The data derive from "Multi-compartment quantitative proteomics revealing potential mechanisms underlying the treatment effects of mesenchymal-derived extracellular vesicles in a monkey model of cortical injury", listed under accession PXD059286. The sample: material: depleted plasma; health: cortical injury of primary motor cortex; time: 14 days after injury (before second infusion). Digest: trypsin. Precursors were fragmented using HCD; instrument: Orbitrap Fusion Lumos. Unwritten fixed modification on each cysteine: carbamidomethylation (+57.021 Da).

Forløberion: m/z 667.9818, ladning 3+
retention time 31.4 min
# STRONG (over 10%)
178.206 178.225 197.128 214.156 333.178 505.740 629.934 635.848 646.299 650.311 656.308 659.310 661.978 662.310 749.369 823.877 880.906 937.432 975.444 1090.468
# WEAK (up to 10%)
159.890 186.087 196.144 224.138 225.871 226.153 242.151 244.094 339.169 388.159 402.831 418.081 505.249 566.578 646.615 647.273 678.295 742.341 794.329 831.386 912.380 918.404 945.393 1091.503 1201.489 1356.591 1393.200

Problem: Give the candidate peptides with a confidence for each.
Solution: QLNYKHQDGSYSTFGEK
Estimated confidence: confident

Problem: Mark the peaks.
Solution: a2 214.156; b2-H2O 224.138; b2 242.151; internal QD 244.094; y3 333.178; b3-NH3 339.169; b8-H2O++ 505.249; b8-NH3++ 505.740; y6-H2O 650.311; prec-H2O+++ 661.978; prec-NH3+++ 662.310; y12++ 678.295; y13++ 742.341; y14++ 823.877; y7 831.386; y15++ 880.906; y8 918.404; y16++ 937.432; y9 975.444; y10 1090.468; y11-NH3 1201.489